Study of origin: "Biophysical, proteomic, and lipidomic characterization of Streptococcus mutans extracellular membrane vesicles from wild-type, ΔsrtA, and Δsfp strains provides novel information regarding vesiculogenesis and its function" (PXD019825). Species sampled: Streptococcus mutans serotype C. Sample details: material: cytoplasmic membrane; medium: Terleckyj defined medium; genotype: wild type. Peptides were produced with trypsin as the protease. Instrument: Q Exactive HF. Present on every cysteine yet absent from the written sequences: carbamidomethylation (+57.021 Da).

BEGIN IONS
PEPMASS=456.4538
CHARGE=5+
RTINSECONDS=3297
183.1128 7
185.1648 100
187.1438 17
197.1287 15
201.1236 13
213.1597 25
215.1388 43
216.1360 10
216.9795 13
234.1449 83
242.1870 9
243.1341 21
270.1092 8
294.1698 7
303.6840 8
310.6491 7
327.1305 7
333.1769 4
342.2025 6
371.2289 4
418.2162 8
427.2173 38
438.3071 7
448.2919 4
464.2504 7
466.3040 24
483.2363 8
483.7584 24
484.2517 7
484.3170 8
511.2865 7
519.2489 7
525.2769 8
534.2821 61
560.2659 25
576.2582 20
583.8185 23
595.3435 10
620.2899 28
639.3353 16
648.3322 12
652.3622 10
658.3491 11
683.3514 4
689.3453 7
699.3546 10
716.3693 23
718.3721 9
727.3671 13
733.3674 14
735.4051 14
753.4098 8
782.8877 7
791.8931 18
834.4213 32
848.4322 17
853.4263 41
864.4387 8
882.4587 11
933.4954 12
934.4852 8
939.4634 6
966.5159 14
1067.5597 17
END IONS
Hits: {"VIEIKIEGTEVTLHRPNDSK": "very high"}
Modified residues: none | Formula: C99H168N28O33 | Error: -0.1 ppm | Explained intensity: 68% | Species: Streptococcus mutans | Measured neutral mass: 2277.233 Da | Order taken from the database: V1-I2, I4-K5, G8-T9, P16-D18, S19-K20
Labelled peaks: 183.1128 [int(VT-H2O)]; 185.1648 [a2]; 187.1438 [int(TL-CO)]; 197.1287 [int(TL-H2O)]; 201.1236 [int(VT)]; 213.1597 [b2]; 215.1388 [int(TL)]; 216.1360 [y2-H2O]; 234.1449 [y2]; 242.1870 [int(IK)]; 243.1341 [int(IE)]; 327.1305 [int(PND)]; 342.2025 [b3]; 371.2289 [int(EIK)]; 418.2162 [y7-H2O++]; 427.2173 [y7++]; 483.7584 [y8++]; 525.2769 [y9-H2O++]; 534.2821 [y9++]; 560.2659 [y5]; 583.8185 [y10++]; 639.3353 [y11-H2O++]; 648.3322 [y11++]; 716.3693 [y6]; 718.3721 [y13-H2O++]; 727.3671 [y13++]; 782.8877 [y14-H2O++]; 791.8931 [y14++]; 848.4322 [y15++]; 853.4263 [y7]; 966.5159 [y8]; 1067.5597 [y9]